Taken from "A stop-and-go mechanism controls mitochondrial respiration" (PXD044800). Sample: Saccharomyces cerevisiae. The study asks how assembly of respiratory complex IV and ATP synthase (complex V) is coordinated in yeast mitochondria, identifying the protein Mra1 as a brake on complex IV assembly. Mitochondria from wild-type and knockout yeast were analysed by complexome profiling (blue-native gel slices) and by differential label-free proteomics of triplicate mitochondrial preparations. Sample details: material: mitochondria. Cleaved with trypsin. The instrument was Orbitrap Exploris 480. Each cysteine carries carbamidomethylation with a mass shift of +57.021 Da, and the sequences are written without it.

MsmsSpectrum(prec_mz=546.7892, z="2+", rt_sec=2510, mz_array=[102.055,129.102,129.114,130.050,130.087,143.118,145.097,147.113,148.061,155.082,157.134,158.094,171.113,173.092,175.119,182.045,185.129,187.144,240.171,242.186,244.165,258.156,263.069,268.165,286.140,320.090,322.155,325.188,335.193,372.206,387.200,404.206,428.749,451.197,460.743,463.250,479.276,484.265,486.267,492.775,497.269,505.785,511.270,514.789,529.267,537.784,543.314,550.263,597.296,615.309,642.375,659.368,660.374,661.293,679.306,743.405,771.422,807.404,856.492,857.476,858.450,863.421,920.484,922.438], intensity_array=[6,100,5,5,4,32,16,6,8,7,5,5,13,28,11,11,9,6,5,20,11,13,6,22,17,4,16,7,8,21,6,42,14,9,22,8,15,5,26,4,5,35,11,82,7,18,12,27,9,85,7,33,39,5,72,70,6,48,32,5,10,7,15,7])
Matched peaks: 102.055 = immonium E; 129.114 = immonium R; 145.097 = a2; 155.082 = b2-H2O; 158.094 = y1-NH3; 173.092 = b2; 175.119 = y1; 258.156 = y2-CH4SO; 268.165 = b3-H2O; 322.155 = y2; 372.206 = y6-CH4SO++; 387.200 = y3-CH4SO; 404.206 = y6++; 428.749 = y7-CH4SO++; 451.197 = y3; 460.743 = y7++; 486.267 = y4-CH4SO; 511.270 = y8++; 514.789 = precursor-CH4SO++; 537.784 = precursor-H2O++; 543.314 = b5; 550.263 = y4; 615.309 = y5-CH4SO; 642.375 = b6; 661.293 = y5-H2O; 679.306 = y5; 743.405 = y6-CH4SO; 771.422 = b7; 807.404 = y6; 856.492 = y7-CH4SO; 920.484 = y7
Peptide: ATLKEVEM[Oxidation]R (99%)
Mods: oxidation on M8
Intensity explained: 62%
Backbone bonds with an ion: 8 of 8
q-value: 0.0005
Protein: ATP synthase subunit gamma, mitochondrial (ATP3, P38077)
Position in protein: 34-42
Species: Saccharomyces cerevisiae
Observed mass: 1091.564 Da
Specificity: one end was not made by the enzyme